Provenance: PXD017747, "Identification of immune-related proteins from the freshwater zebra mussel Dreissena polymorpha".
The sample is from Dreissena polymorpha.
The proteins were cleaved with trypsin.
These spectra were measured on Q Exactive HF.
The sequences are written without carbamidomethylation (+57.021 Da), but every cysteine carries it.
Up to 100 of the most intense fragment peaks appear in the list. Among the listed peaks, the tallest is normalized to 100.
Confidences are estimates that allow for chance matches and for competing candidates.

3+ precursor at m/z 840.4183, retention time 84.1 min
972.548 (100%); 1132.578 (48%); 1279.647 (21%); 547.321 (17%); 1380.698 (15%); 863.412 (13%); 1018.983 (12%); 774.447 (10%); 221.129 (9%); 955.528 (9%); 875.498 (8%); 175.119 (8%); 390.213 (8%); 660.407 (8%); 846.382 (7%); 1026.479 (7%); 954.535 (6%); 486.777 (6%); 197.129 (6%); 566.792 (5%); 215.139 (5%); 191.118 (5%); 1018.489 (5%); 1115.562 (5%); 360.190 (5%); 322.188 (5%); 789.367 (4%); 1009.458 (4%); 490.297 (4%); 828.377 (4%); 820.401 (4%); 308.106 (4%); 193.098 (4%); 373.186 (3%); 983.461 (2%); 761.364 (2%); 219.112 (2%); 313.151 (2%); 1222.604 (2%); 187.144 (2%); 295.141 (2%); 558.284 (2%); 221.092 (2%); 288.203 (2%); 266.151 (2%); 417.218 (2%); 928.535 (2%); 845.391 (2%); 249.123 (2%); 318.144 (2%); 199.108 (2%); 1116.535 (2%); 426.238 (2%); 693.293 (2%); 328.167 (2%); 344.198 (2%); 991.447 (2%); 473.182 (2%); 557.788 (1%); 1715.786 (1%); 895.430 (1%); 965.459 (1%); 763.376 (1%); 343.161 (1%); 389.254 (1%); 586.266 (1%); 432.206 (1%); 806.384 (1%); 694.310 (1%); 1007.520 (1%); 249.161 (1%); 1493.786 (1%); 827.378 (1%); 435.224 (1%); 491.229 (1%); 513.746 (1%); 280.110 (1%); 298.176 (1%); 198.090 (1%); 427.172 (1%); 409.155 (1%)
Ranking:
1. FAK[Carbamyl]MDGLGYLTFCPTNLGTTLR (85%)
2. none of these (15%)
Modified residues: carbamylation on K3 | Precursor error: -0.7 ppm | Intensity explained: 87% | Bond coverage: 18 of 21 | From protein: Arginine kinase (DPMN_045310, A0A9D4I1A3) | Position in protein: 312-333 | Species: Dreissena polymorpha | Stretches of unproven order: F1-A2, M4-G6
Peaks accounted for: 175.119 (y1) | 187.144 (internal-LT-CO) | 191.118 (a2) | 193.098 (internal-GY-CO) | 197.129 (internal-LT-H2O) | 199.108 (internal-PT) | 215.139 (internal-LT) | 219.112 (b2) | 221.092 (internal-GY) | 221.129 (internal-TF-CO) | 249.123 (internal-TF) | 280.110 (internal-FC-CO) | 288.203 (y2) | 295.141 (internal-PTN-H2O) | 308.106 (internal-FC) | 313.151 (internal-PTN) | 322.188 (y6-NH3++) | 343.161 (internal-DGLG) | 373.186 (b3-NH3) | 389.254 (y3) | 390.213 (b3) | 409.155 (internal-TFC) | 426.238 (internal-PTNL) | 432.206 (b8++) | 435.224 (internal-GYLT) | 473.182 (internal-CPTN) | 486.777 (y9++) | 490.297 (y4) | 513.746 (b9++) | 547.321 (y5) | 557.788 (y10-H2O++) | 558.284 (y10-NH3++) | 566.792 (y10++) | 660.407 (y6) | 693.293 (b6) | 774.447 (y7) | 789.367 (b7-NH3) | 806.384 (b7) | 820.401 (y14-NH3++) | 845.391 (b8-H2O) | 846.382 (b8-NH3) | 863.412 (b8) | 875.498 (y8) | 954.535 (y9-H2O) | 955.528 (y9-NH3) | 972.548 (y9) | 1009.458 (b9-NH3) | 1026.479 (b9) | 1115.562 (y10-NH3) | 1116.535 (b20++) | 1132.578 (y10) | 1222.604 (b11-H2O) | 1279.647 (y11) | 1380.698 (y12) | 1493.786 (y13)